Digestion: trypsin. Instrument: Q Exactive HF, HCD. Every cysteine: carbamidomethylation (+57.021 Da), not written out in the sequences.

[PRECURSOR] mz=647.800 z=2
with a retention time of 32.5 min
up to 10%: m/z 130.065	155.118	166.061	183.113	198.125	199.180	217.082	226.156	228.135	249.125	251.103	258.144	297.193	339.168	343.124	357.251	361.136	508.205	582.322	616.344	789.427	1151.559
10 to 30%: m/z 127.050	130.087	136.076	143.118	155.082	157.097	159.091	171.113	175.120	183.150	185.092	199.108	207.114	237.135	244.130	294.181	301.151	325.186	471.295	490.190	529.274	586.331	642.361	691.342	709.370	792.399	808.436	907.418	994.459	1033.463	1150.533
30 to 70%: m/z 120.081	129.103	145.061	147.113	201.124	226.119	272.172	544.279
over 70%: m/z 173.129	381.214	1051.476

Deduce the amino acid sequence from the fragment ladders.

The precursor at m/z 647.800 with charge 2+ has a neutral mass of 1293.585 Da.

y series, read from the C-terminus, starting from water plus a proton (19.018):
y1 147.113: +128.095 = K
y2 294.181: +147.068 = F
y3 381.214: +87.033 = S
y4 544.279: +163.065 = Y
y5 691.342: +147.063 = F
y6 792.399: +101.057 = T
y7 907.418: +115.019 = D
y8 994.459: +87.041 = S
y9 1051.476: +57.017 = G
y10 1150.533: +99.057 = V
From the final y ion to the full peptide (MH+): 144.06 = a gap that could be G + S

We read the b series from the N-terminus, starting from a proton (1.007):
b(n) 145.061: +144.054 = a gap that could be G + S
b(n) 244.130: +99.069 = V
b(n) 301.151: +57.021 = G

These singly charged ions give only part of the sequence: <144.054>VGSDTFYSFK.

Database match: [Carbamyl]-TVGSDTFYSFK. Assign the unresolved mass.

The gap of 144.054 is [Carbamyl]-T, calculated 144.053.
The whole peptide comes to 1293.588 Da, against 1293.585 measured.

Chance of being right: 90%
Fragment annotation:
120.081,imm F
129.103,y1-H2O+
130.087,y1-NH3+
136.076,imm Y
145.061,b1+
147.113,y1+
157.097,internal VG
217.082,internal DT
226.119,b2-H2O+
244.130,b2+
249.125,internal TF
251.103,internal YS
294.181,y2+
301.151,b3+
361.136,internal GSDT
381.214,y3+
544.279,y4+
691.342,y5+
792.399,y6+
907.418,y7+
994.459,y8+
1033.463,y9-H2O+
1051.476,y9+
1150.533,y10+